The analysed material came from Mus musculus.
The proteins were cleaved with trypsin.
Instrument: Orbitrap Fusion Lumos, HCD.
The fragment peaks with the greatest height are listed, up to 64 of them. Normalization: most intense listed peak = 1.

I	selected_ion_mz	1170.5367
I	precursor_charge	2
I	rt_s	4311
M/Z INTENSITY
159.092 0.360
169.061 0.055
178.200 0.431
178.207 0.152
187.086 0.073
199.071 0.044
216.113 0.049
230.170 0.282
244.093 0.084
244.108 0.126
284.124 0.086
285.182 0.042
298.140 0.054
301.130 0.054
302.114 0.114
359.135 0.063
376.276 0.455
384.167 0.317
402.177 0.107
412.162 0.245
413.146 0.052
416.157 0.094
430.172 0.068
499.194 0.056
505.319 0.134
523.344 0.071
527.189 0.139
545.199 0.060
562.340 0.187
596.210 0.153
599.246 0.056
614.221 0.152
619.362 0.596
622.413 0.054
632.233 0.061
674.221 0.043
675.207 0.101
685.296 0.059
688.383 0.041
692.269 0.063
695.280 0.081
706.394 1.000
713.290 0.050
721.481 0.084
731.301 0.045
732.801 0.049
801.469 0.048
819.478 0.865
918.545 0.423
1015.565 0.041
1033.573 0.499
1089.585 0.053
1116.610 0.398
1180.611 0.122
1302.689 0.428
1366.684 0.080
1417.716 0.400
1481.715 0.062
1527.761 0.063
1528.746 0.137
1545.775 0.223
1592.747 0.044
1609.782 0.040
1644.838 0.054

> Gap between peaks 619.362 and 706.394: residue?
The gap comes to 87.032. The residue that fits is serine (S), residue mass 87.032.

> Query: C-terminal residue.
The residue is lysine (K).

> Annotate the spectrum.
376.276: y1+ | 505.319: y2+ | 562.340: y3+ | 619.362: y4+ | 706.394: y5+ | 819.478: y6+ | 918.545: y7+ | 1033.573: y8+ | 1180.611: y9+ | 1366.684: y10+ | 1481.715: y11+ | 1609.782: y12+ | 244.093: b3+ | 430.172: b4+ | 545.199: b5+ | 632.233: b6+ | 731.301: b7+ | 688.383: y5-H2O+ | 801.469: y6-H2O+ | 1015.565: y8-H2O+ | 1116.610: y9-CH4SO+ | 1302.689: y10-CH4SO+ | 1417.716: y11-CH4SO+ | 1545.775: y12-CH4SO+ | 1592.747: y12-NH3+ | 1644.838: y13-CH4SO+ | 169.061: b2-H2O+ | 412.162: b4-H2O+ | 527.189: b5-H2O+ | 614.221: b6-H2O+ | 713.290: b7-H2O+ | 402.177: a4+ | 216.113: internal GW-CO | 244.108: internal GW | 301.130: internal GGW | 302.114: internal WD | 359.135: internal GWD | 416.157: internal GGWD | 159.092: immonium W | 230.170: whole tag

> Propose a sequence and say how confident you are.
{"EGGWDSVQDWM[Oxidation]DVLSGGEK[TMT6plex]": "99%"}

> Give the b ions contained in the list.
b3, b4, b5, b6 and b7.

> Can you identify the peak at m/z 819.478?
The identity of the m/z 819.478 peak is y6+: the last 6 residues (LSGGEK), charge 1+.

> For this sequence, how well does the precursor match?
The m/z calculates to 1170.5362, so the error is +0.4 ppm.

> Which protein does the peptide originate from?
ATP-binding cassette sub-family D member 3 (Abcd3, P55096), residues 558 to 576.